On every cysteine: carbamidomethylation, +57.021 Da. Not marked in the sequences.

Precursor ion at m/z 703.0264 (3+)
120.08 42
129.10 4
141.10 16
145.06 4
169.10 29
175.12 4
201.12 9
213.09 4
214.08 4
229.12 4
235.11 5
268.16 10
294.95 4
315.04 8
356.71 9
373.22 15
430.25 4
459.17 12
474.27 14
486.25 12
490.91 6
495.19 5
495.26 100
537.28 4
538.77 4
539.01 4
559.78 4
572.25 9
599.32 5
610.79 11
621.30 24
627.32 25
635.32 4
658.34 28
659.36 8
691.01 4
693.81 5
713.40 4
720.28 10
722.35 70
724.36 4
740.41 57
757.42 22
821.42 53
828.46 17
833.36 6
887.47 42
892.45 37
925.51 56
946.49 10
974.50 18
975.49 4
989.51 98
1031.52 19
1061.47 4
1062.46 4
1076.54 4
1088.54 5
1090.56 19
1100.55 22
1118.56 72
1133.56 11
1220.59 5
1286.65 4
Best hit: ENRNLLFSGSPAVTM[+15.9949]TPTR
Estimated probability: 99%
Modifications: oxidation on M15 | Backbone bonds with an ion: 13 of 18 | Organism: Homo sapiens | Observed mass: 2106.057 Da | Order not fixed by the main ion series: E1-L5, P17-T18
What each peak is: y1+ at 175.12; y3+ at 373.22; y4+ at 474.27; y5+ at 621.30; y6+ at 722.35; y7+ at 821.42; y8+ at 892.45; y9+ at 989.51; y9++ at 495.26; y10+ at 1076.54; y10++ at 538.77; y11+ at 1133.56; y12+ at 1220.59; b5+ at 627.32; b6+ at 740.41; b7+ at 887.47; b8+ at 974.50; b9+ at 1031.52; b10+ at 1118.56; b10++ at 559.78; b12+ at 1286.65; y7-CH4SO+ at 757.42; y8-CH4SO+ at 828.46; y9-CH4SO+ at 925.51; y9-H2O++ at 486.25; b10-H2O+ at 1100.55; b12-NH3++ at 635.32; a10+ at 1090.56; internal PA-CO at 141.10; internal SG at 145.06; internal PA at 169.10; internal VT at 201.12; internal FS at 235.11; internal PAV at 268.16; imm F at 120.08

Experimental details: The biological source of the sample is Homo sapiens. Digestion was done with trypsin. The spectra were recorded with HCD fragmentation.